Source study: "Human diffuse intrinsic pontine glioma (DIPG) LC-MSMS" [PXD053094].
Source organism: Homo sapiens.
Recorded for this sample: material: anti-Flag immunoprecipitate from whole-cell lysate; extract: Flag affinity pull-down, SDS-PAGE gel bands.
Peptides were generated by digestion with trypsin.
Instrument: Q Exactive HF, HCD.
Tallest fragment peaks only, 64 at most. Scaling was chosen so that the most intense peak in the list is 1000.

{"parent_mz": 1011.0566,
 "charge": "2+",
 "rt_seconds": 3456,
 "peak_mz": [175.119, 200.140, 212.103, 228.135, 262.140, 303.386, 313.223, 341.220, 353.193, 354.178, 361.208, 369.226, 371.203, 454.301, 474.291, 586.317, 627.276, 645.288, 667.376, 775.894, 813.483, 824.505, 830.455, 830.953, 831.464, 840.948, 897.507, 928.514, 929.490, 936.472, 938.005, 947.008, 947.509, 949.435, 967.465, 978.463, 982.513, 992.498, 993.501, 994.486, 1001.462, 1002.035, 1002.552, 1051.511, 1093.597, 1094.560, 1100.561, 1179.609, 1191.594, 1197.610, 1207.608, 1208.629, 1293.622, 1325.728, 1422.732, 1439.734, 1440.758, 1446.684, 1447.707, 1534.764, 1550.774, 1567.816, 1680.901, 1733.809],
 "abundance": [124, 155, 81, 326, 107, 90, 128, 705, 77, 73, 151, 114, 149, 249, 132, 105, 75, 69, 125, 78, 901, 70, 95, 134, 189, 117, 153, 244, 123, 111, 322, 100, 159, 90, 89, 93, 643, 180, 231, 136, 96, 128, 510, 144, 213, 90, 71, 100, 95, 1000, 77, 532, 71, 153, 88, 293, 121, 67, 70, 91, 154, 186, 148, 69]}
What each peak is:
200.140	a2
212.103	int. PN
228.135	b2
262.140	y2
313.223	a3
341.220	b3
361.208	y3
371.203	int. QNK
454.301	b4
474.291	y4
667.376	int. PNKIVD
775.894	y14-NH3 2+
813.483	y7
824.505	b7
830.953	b15 2+
840.948	y15 2+
897.507	y16 2+
928.514	y8
929.490	b17-NH3 2+
938.005	b17 2+
1002.035	parent-H2O 2+
1002.552	parent-NH3 2+
1093.597	b10
1100.561	y10
1179.609	y11-H2O
1191.594	b11-NH3
1197.610	y11
1208.629	b11
1325.728	y12
1422.732	y13-NH3
1439.734	y13
1550.774	y14-NH3
1567.816	y14
1680.901	y15
Best match: NLLIQNKPGDDPNKIVDK [99%]
Precursor mass error: +1.7 ppm
Matched intensity: 68%
Backbone bonds with an ion: 13 of 17
Protein: Nuclear pore complex protein Nup214 (NUP214, P35658)
Taxon: Homo sapiens
Measured neutral mass: 2020.099 Da
Order not fixed by the main ion series: N1-L2, G9-D10, P12-K14